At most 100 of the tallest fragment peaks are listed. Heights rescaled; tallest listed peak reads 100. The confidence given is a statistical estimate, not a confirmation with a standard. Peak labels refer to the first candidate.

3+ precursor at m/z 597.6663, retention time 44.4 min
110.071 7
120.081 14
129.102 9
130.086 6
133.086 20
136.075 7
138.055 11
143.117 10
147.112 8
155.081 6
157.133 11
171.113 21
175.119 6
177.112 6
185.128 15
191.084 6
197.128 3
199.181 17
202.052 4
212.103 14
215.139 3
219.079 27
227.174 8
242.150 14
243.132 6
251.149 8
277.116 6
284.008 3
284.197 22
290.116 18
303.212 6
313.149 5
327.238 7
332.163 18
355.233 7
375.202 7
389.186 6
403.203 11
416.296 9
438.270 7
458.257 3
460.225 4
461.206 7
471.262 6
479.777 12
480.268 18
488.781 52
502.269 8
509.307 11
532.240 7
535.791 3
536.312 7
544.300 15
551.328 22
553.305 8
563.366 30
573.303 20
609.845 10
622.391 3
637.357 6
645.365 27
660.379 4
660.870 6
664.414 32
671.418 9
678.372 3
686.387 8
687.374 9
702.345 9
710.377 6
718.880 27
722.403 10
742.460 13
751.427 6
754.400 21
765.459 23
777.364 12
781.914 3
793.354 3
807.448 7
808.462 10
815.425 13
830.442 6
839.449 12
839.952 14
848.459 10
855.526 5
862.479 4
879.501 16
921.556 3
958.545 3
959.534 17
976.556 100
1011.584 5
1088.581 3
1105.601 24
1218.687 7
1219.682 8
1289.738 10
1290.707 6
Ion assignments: y1 (147.112) | y2 (303.212) | y3 (416.296) | y4 (563.366) | y5 (664.414) | y6 (765.459) | y7 (879.501) | y8 (976.556) | y8^2 (488.781) | y9 (1105.601) | y9^2 (553.305) | y10 (1218.687) | y10^2 (609.845) | y11 (1289.738) | y11^2 (645.365) | y12^2 (718.880) | y13^2 (754.400) | y15^2 (839.449) | b2 (171.113) | b3 (284.197) | b4 (355.233) | b5 (502.269) | b6 (573.303) | b7 (686.387) | b8 (815.425) | y1-H2O (129.102) | y1-NH3 (130.086) | y7-NH3 (862.479) | y8-H2O (958.545) | y8-NH3 (959.534) | y8-H2O^2 (479.777) | y8-NH3^2 (480.268) | y9-NH3 (1088.581) | y9-H2O^2 (544.300) | y12-NH3^2 (710.377) | y13-CH4SO^2 (722.403) | y15-CH4SO^2 (807.448) | y15-H2O^2 (830.442) | b5-CH4SO (438.270) | b6-CH4SO (509.307) | b7-CH4SO (622.391) | a2 (143.117) | a4 (327.238) | internal LA-CO (157.133) | internal LA (185.128) | internal AM[+15.9949]-CO (191.084) | internal PN (212.103) | internal LE-CO (215.139) | internal AM[+15.9949] (219.079) | internal GLA (242.150) | internal LE (243.132) | internal AM[+15.9949]A (290.116) | internal PNT (313.149) | internal LAM[+15.9949] (332.163) | internal GLAM[+15.9949] (389.186) | internal LAM[+15.9949]A (403.203) | internal M[+15.9949]ALE (461.206) | imm(F) (120.081) | y15^2 iso1 (839.952) | y10 iso1 (1219.682)
Suggested sequence: LGLAM[+15.9949]ALEPNTTFLRK, confident, 99%
Modified residues: oxidation on M5; Formula: C80H135N21O23S; Theoretical neutral mass: 1789.9760 Da; Precursor mass error: +0.6 ppm; Intensity explained: 75%; Source protein: Fanconi anemia group E protein (FANCE, Q9HB96); Precursor neutral mass: 1789.977 Da; Order taken from the database: none

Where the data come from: The sample was obtained from Homo sapiens. Digestion: trypsin. Peptide fragmentation: HCD.